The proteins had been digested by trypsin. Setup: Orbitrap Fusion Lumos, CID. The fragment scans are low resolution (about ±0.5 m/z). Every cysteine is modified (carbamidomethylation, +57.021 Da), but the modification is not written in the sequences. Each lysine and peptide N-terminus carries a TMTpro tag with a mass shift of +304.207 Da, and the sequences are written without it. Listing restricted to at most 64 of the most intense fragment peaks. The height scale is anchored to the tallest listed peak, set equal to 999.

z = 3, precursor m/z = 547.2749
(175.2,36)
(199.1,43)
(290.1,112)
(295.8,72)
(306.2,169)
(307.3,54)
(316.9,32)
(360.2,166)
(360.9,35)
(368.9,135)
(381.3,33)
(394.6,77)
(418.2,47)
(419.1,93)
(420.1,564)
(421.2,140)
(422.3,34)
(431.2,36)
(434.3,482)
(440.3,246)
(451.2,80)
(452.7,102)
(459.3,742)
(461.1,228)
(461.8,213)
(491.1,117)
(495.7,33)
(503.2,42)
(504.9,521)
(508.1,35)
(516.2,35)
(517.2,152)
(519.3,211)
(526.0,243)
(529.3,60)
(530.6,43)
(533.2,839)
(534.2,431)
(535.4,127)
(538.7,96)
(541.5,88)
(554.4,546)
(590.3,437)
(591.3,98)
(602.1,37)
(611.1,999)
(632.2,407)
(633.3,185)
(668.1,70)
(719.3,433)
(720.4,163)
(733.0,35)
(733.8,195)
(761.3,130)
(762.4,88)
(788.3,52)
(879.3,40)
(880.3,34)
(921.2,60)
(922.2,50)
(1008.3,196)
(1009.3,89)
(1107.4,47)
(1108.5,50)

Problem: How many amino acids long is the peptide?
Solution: Its length is 11 residues.

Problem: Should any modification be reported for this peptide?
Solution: None to report.

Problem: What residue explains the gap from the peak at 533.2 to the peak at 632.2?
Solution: A residue mass of 99.1, that of valine (V), matches the observed gap of 99.0.

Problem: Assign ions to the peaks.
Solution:
b8++: 611.1
y4+: 533.2
y3+: 420.1
b7++: 554.4
b6++: 504.9
b1+: 434.3
b3+: 590.3
b4+: 719.3
y5+: 632.2
b5++: 440.3
y8++: 526.0
y7++: 461.1
b6+: 1008.3
b10++: 733.8
y5+ iso1: 633.3
y2+: 306.2
b4++: 360.2
b4+ iso1: 720.4
y3+ iso1: 421.2
y6+: 761.3
b2+: 491.1
b3+ iso1: 591.3
b6+ iso1: 1009.3
precursor-H2O+++: 541.5
y7+: 921.2
b7+: 1107.4
b5+: 879.3
y1+: 175.2
b5-H2O++: 431.2
y4-NH3+: 516.2
b6-H2O++: 495.7
y6++: 381.3
y5++: 316.9

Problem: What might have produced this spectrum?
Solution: EGVECEVINMR
Reliability: 99%